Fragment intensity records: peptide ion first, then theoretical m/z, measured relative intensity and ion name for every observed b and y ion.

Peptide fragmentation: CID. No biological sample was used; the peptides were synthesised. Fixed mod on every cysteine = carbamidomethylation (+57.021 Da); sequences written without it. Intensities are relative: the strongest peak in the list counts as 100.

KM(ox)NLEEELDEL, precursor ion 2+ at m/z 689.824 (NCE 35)
261.145	6	y2
276.138	2	b2
316.657	6	b5 2+
376.171	10	y3
390.181	2	b3
445.700	11	b7 2+
489.255	11	y4
502.242	9	b8 2+
503.265	20	b4
559.755	49	b9 2+
618.298	12	y5
624.277	100	b10 2+
632.307	33	b5
747.341	17	y6
761.350	26	b6
876.383	12	y7
890.392	39	b7
989.467	3	y8
1003.477	61	b8
1103.510	2	y9
1118.503	41	b9
1247.546	9	b10

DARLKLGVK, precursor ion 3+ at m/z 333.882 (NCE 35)
147.113	44	y1
187.071	6	b2
208.647	50	y4 2+
228.632	11	b4 2+
246.181	11	y2
292.679	22	b5 2+
303.203	100	y3
343.172	22	b3
349.221	39	b6 2+
377.732	11	b7 2+
407.287	17	y7 2+
416.287	100	y4
427.266	72	b8 2+
442.806	39	y8 2+
456.257	44	b4
584.352	39	b5

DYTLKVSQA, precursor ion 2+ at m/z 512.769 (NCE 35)
218.114	8	y2
279.098	36	b2
305.146	8	y3
373.724	6	y7 2+
380.145	20	b3
404.214	30	y4
455.256	14	y8 2+
468.245	52	b8 2+
493.229	32	b4
532.309	34	y5
621.324	20	b5
645.393	40	y6
720.393	18	b6
746.441	100	y7
807.425	40	b7
935.483	8	b8